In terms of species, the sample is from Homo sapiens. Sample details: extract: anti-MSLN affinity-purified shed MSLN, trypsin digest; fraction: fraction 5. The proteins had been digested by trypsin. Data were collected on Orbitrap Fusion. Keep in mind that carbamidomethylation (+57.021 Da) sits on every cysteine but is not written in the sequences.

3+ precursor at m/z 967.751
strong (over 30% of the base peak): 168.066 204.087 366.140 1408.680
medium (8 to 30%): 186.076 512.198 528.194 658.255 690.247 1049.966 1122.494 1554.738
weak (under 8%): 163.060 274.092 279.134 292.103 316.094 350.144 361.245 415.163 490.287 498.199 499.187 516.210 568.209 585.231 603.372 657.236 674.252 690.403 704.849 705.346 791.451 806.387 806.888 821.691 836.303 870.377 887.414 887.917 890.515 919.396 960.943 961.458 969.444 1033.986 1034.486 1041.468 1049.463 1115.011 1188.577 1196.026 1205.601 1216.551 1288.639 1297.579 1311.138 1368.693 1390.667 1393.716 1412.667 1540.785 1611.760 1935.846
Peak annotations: none
Top hit: not identified
Measured neutral mass: 2900.231 Da